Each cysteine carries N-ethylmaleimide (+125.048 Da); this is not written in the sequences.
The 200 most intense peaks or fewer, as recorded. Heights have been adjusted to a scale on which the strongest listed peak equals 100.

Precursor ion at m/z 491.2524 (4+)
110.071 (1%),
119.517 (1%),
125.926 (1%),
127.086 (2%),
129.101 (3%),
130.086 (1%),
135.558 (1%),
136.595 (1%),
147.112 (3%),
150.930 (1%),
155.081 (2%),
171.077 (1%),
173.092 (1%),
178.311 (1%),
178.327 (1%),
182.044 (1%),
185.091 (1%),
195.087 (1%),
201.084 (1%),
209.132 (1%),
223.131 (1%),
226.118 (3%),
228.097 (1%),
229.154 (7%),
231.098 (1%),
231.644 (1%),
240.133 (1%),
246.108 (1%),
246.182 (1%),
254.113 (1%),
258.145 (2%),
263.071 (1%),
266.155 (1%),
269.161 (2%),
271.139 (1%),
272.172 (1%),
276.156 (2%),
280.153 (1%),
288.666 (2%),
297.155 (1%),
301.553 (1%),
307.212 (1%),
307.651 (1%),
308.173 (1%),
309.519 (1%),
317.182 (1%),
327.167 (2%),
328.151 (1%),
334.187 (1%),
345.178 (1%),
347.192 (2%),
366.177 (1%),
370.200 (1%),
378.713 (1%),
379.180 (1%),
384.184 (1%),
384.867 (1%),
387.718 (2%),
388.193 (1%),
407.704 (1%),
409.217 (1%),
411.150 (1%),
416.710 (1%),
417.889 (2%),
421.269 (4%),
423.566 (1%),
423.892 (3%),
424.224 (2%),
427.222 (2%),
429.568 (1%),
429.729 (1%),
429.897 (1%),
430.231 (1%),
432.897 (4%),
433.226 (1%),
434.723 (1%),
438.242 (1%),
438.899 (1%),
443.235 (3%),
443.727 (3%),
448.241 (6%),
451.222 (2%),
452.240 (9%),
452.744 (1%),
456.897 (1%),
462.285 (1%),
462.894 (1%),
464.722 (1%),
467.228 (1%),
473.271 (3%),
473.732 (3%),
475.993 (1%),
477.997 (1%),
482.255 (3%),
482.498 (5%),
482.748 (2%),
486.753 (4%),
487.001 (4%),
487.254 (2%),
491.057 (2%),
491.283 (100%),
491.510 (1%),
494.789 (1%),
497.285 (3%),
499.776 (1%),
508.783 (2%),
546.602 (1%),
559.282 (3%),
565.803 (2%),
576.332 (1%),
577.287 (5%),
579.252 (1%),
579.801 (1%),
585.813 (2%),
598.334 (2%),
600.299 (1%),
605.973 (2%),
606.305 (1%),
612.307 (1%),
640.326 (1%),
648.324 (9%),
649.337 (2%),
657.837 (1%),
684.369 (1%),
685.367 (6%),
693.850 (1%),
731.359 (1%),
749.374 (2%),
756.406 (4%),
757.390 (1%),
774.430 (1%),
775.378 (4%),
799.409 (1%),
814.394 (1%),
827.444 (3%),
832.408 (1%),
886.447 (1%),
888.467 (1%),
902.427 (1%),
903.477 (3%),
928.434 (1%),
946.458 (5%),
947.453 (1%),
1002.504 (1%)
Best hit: KPVHGGPTEINT[Dehydrated]TAETAEK (confidence 80%); alternatively KPVHGGPTEINTT[Dehydrated]AETAEK (confidence 10%)
Explained peaks (top candidate): immonium H (110.071); internal-GP-CO (127.086); y1-H2O (129.101); y1-NH3 (130.086); y1 (147.112); internal-GP (155.081); internal-TA (173.092); internal-HG (195.087); b2-NH3 (209.132); b4-NH3²⁺ (223.131); internal-TE (231.098); b4²⁺ (231.644); y2-H2O (258.145); y2 (276.156); b6-NH3²⁺ (280.153); b6²⁺ (288.666); b3-H2O (307.212); internal-PTE (328.151); internal-PVH (334.187); y3 (347.192); b8-H2O²⁺ (378.713); b8²⁺ (387.718); y8-H2O²⁺ (407.704); y8²⁺ (416.710); y4-H2O (430.231); b13³⁺ (438.899); b9-H2O²⁺ (443.235); b9-NH3²⁺ (443.727); y4 (448.241); b9²⁺ (452.240); b9²⁺+i (452.744); b4 (462.285); y9-H2O²⁺ (464.722); y9²⁺ (473.732); precursor-H2O⁴⁺ (486.753); precursor-NH3⁴⁺ (487.001); precursor-NH3⁴⁺+i (487.254); b10-H2O²⁺ (499.776); b10²⁺ (508.783); y16³⁺ (546.602); y5-H2O (559.282); b11²⁺ (565.803); b6 (576.332); y5 (577.287); b18³⁺ (605.973); b18³⁺+i (606.305); y6 (648.324); b13-NH3²⁺ (649.337); b13²⁺ (657.837); b14-H2O²⁺ (684.369); y13²⁺ (693.850); y7-H2O (731.359); y7 (749.374); b8-H2O (756.406); b8-NH3 (757.390); b8 (774.430); b16-H2O²⁺ (799.409); y8-H2O (814.394); y8 (832.408); b9-NH3 (886.447); b9 (903.477); y9-H2O (928.434); y9 (946.458); y9+i (947.453)

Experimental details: The study covers Yarrowia lipolytica and Rhodotorula toruloides. Proteins were digested with trypsin. Fragmentation type: HCD.